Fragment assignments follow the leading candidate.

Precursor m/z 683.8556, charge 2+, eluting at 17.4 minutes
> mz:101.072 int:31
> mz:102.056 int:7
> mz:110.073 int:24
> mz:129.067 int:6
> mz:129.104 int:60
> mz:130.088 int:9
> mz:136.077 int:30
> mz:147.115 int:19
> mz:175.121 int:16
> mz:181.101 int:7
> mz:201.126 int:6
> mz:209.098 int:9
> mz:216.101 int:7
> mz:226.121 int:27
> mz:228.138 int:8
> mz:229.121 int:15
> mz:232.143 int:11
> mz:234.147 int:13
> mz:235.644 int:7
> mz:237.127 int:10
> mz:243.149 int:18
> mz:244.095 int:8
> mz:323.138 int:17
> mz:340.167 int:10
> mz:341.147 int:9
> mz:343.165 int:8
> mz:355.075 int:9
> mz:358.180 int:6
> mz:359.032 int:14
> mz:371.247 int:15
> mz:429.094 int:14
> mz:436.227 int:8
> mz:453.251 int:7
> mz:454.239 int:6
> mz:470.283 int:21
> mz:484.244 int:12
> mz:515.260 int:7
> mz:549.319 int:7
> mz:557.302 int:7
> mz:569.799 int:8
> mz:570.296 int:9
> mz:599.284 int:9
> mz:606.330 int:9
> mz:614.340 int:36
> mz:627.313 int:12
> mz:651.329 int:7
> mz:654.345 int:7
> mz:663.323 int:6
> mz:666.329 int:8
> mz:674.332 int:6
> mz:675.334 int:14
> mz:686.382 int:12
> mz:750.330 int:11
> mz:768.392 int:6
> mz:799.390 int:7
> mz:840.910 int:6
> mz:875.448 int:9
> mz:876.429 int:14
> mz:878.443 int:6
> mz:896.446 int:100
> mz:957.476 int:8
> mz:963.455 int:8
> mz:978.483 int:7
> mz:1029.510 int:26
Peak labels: [(129.104, "y1-H2O"), (130.088, "y1-NH3"), (136.077, "imm. Y"), (147.115, "y1"), (201.126, "a2"), (229.121, "b2"), (234.147, "y2"), (343.165, "b3"), (453.251, "b4-H2O"), (454.239, "b4-NH3"), (484.244, "y4"), (569.799, "y10++"), (570.296, "y10++ iso1"), (599.284, "y5"), (627.313, "y11++"), (675.334, "parent-NH3++"), (799.390, "y7"), (878.443, "y8-H2O"), (896.446, "y8")]
Putative peptide: IDNKPSIDSYSK (confidence 99%)
Formula: C59H95N15O22
Theoretical neutral mass: 1365.6776 Da
Error: +13.9 ppm
Explained intensity: 40%
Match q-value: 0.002
Protein match: ATP-dependent translocase ABCB1 (ABCB1, P08183)
Protein positions: 369-380
Taxon: Homo sapiens
Neutral mass: 1365.697 Da
Residues whose order the peaks leave open: S6-I7, S9-Y10

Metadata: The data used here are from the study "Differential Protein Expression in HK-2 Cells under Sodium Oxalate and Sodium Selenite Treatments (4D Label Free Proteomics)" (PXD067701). The specimen is from Homo sapiens. Sample conditions: strain: HK-2; material: cells; treatment: sodium oxalate. Cleavage enzyme: trypsin. MS/MS on Q Exactive, fragmentation by HCD.